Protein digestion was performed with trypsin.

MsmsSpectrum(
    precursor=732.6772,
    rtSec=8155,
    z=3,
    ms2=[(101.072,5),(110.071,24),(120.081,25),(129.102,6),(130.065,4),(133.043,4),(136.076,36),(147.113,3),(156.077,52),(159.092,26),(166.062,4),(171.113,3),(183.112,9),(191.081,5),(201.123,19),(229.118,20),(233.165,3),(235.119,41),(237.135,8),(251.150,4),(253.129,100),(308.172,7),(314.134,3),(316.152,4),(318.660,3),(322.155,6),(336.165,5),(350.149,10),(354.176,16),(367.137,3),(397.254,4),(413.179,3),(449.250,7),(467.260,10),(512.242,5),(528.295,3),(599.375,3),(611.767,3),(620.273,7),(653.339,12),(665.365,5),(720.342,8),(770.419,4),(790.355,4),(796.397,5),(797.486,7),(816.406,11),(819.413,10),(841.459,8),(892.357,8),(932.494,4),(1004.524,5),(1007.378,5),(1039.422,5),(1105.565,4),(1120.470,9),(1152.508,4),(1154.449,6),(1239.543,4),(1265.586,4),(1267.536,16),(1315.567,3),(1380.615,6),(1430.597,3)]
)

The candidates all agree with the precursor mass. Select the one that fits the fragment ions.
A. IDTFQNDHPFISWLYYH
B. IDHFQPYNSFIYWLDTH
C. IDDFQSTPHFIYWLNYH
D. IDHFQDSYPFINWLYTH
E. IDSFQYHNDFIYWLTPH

Best fit: E
Matches among the b and y ions: 2 for A, 3 for B, 2 for C, 2 for D and 11 for E.

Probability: 99%
Labelled peaks: 156.077 = y1 | 253.129 = y2 | 354.176 = y3 | 467.260 = y4 | 653.339 = y5 | 816.406 = y6 | 229.118 = b2 | 316.152 = b3 | 1120.470 = b9 | 1267.536 = b10 | 1380.615 = b11 | 235.119 = y2-H2O | 336.165 = y3-H2O | 449.250 = y4-H2O | 201.123 = a2 | 1239.543 = a10 | 322.155 = int YW-CO | 350.149 = int YW | 367.137 = int HND | 101.072 = immonium Q | 110.071 = immonium H | 120.081 = immonium F | 136.076 = immonium Y | 159.092 = immonium W